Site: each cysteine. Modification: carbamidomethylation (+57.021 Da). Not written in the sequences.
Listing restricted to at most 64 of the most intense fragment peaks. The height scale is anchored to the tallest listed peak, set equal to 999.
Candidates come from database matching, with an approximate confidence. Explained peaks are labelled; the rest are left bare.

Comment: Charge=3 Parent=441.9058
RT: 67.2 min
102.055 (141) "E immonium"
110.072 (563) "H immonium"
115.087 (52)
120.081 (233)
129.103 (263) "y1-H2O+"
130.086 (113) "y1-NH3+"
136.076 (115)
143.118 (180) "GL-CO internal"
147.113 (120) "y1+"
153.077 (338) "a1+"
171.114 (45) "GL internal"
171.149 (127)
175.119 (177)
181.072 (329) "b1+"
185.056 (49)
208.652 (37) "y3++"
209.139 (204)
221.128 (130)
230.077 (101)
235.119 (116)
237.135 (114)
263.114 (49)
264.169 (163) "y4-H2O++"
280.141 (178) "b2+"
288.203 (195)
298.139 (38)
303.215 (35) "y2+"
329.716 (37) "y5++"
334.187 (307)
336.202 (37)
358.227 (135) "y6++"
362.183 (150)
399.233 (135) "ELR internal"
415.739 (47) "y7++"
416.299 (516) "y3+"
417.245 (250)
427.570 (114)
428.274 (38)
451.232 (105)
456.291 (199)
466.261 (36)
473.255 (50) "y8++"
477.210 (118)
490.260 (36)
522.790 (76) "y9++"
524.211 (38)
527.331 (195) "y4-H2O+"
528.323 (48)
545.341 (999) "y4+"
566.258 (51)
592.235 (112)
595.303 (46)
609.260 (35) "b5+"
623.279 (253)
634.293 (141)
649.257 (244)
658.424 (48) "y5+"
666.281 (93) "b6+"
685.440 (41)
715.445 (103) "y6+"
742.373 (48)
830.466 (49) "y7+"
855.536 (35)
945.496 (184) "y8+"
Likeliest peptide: [Carbamyl]-HVVDDGLELRK
Confidence: high
Other possibilities: none
PTMs: carbamylation on the N-terminus
Formula: C56H94N18O19
Theoretical neutral mass: 1322.6943 Da
Matched intensity: 56%
Bonds covered: 10 of 10
Neutral mass: 1322.696 Da
Order not shown by the fragments: none

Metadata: Protease: trypsin. Acquisition was done on Q Exactive.